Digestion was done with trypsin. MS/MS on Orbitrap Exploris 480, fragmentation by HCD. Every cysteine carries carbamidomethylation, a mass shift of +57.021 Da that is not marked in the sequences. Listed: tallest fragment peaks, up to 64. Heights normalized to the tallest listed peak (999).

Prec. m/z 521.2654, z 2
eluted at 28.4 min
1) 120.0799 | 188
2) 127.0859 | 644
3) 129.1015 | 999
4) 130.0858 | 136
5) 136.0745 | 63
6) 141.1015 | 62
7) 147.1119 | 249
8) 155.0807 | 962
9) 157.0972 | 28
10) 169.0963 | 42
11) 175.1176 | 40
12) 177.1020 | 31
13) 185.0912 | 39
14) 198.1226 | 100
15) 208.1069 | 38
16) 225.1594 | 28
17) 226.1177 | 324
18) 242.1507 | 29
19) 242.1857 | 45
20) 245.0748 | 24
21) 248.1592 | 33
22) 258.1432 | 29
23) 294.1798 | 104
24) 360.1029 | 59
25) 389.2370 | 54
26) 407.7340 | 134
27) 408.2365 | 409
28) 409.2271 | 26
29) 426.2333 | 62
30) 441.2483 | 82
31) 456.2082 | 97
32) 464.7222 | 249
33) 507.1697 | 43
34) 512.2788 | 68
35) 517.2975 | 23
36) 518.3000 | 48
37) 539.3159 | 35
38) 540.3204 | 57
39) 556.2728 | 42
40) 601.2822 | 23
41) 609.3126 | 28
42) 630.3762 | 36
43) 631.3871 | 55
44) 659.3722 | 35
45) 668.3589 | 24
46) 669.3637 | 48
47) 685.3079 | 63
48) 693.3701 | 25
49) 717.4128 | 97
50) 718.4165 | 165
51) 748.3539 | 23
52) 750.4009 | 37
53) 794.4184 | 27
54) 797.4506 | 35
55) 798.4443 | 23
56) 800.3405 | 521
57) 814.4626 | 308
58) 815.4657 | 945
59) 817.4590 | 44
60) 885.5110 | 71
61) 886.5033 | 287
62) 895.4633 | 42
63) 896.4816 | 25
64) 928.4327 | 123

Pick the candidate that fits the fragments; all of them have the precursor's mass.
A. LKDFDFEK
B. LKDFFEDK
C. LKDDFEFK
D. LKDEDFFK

Answer: D
Matched b and y fragment ions: 6 for A, 6 for B, 8 for C and 11 for D.

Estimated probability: 99%
Annotation:
  120.0799 F immonium
  129.1015 y1-H2O
  130.0858 y1-NH3
  147.1119 y1
  225.1594 b2-NH3
  242.1857 b2
  294.1798 y2
  360.1029 int DED
  441.2483 y3
  456.2082 y7-NH3(2+)
  464.7222 y7(2+)
  507.1697 int DEDF
  556.2728 y4
  601.2822 b5
  685.3079 y5
  748.3539 b6
  800.3405 y6
  928.4327 y7